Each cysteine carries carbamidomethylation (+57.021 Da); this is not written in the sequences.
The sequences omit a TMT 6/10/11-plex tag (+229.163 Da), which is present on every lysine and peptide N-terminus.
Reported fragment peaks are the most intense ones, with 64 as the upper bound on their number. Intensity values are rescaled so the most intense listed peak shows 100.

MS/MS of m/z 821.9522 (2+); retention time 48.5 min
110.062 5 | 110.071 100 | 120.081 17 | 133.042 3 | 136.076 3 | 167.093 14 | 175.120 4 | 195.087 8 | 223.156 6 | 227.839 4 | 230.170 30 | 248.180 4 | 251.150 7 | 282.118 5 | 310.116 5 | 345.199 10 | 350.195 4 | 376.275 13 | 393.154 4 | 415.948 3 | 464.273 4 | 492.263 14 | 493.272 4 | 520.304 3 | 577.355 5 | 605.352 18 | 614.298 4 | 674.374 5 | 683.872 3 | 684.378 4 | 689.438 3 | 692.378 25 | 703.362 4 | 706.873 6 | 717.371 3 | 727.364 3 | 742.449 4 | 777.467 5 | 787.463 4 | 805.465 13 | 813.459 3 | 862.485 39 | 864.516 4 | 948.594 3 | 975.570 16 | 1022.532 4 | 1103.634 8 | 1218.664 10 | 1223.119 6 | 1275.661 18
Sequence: DFISLGLQDGHLV
Estimated confidence: 99%
Mods: only the fixed ones | Molecular formula: C72[13C]4H120N17[15N]O22 | Calculated mass: 1641.8929 Da | Precursor mass error: -1.9 ppm | Matched intensity: 78% | Bond coverage: 11 of 12 | Species: Homo sapiens | Observed mass: 1641.890 Da | Cleavage: one end was not made by the enzyme | Residues whose order the peaks leave open: L12-V13
Annotation:
| m/z | ion |
|---|---|
| 345.199 | b(1) |
| 492.263 | b(2) |
| 605.352 | b(3) |
| 692.378 | b(4) |
| 805.465 | b(5) |
| 862.485 | b(6) |
| 975.570 | b(7) |
| 1103.634 | b(8) |
| 1218.664 | b(9) |
| 1275.661 | b(10) |
| 706.873 | b(11)^2+ |
| 674.374 | b(4)-H2O |
| 787.463 | b(5)-H2O |
| 464.273 | a(2) |
| 577.355 | a(3) |
| 777.467 | a(5) |
| 167.093 | int. GH-CO |
| 195.087 | int. GH |
| 223.156 | int. HL-CO |
| 251.150 | int. HL |
| 310.116 | int. DGH |
| 110.071 | imm. H |
| 120.081 | imm. F |
| 230.170 | intact tag |

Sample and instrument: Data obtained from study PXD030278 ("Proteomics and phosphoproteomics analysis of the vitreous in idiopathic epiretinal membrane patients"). The analysed material came from Homo sapiens. Sample details: material: vitreous humor. The protease used was trypsin. For these measurements the instrument was Orbitrap Exploris 480 and fragmentation was done by HCD.